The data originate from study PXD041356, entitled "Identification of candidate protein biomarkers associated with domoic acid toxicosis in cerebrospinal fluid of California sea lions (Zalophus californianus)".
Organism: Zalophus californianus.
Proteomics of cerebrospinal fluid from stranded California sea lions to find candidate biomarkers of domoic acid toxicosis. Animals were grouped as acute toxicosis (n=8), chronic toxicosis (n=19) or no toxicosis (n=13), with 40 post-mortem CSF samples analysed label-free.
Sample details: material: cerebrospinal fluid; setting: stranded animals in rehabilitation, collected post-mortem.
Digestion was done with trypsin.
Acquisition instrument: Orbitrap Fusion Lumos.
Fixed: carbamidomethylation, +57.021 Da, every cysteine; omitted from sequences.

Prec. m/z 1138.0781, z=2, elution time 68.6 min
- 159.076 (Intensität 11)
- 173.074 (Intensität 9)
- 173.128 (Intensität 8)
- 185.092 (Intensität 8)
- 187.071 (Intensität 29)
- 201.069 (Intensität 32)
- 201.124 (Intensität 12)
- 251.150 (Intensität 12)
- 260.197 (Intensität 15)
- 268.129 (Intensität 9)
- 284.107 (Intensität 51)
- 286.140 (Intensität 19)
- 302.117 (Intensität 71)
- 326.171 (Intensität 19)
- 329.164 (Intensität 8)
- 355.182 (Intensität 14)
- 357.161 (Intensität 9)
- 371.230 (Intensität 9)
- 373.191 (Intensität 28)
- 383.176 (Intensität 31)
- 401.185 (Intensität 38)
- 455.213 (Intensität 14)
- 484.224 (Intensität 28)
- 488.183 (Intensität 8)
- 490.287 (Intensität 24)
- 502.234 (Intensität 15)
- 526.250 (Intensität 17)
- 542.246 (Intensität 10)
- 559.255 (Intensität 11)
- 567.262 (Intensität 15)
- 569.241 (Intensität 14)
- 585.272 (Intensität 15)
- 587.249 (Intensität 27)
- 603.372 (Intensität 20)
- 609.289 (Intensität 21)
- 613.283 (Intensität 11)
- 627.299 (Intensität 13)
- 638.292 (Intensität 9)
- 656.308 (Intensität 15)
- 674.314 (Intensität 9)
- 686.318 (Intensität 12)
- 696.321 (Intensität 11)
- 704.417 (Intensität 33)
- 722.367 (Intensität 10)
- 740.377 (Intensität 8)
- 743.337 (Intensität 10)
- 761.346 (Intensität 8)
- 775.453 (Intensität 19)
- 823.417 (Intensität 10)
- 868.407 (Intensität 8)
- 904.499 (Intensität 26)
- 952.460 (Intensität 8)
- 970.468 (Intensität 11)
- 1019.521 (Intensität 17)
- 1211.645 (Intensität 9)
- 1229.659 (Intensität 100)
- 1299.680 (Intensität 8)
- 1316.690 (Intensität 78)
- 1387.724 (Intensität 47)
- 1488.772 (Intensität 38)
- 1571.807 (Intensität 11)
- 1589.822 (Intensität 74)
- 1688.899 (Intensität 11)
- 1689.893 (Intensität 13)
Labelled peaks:
  159.076 int(AS)
  185.092 int(SP)
  201.124 a2
  260.197 y2
  326.171 b3
  357.161 int(VPC)
  371.230 y3-18
  455.213 int(PLDE)
  490.287 y4
  526.250 int(PLDEA)
  559.255 a5
  569.241 b5-18
  587.249 b5
  603.372 y5
  627.299 int(PLDEAT)
  686.318 b6
  704.417 y6
  775.453 y7
  904.499 y8
  1019.521 y9
  1211.645 y11-18
  1229.659 y11
  1316.690 y12
  1387.724 y13
  1488.772 y14
  1571.807 y15-18
  1589.822 y15
  1688.899 y16
  1689.893 y16 13C
Likeliest peptide: EVPCTVTTASPLDEATLTELK
Chance of being right: 99%
Modified residues: only the fixed ones
Molecular formula: C97H163N23O37S
Calculated monoisotopic mass: 2274.1301 Da
Error: +5.1 ppm
Intensity explained: 54%
Bonds covered: 14 of 20
Taxon: Zalophus californianus
Residues whose order the peaks leave open: E1-P3, C4-T5, P11-L12, T18-E19, L20-K21